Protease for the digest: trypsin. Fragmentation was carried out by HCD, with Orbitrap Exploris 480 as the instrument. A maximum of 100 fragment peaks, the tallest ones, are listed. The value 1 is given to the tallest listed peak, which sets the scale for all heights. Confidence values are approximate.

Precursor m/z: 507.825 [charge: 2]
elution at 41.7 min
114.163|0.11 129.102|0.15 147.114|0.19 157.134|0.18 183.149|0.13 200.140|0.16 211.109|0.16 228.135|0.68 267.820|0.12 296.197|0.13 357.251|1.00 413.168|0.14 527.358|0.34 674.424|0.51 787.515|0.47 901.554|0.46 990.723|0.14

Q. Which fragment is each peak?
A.
ion	m/z
y1 +K	147.11
y3 +PL	357.25
y5 +GL	527.36
y6 +F	674.42
y7 +L	787.52
y8 +N	901.55
b2 +IN	228.14
y1-H2O	129.10
b2-NH3	211.11
a2	200.14

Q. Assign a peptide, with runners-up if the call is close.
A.
- INLFGLPLK	secure

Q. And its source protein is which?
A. Argininosuccinate synthase (argG, A0A6N7IP66, Desulfofundulus thermobenzoicus), residues 381 to 389; number of other genes with the same peptide: 1.

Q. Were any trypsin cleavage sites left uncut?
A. No missed sites.

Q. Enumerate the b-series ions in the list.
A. b2.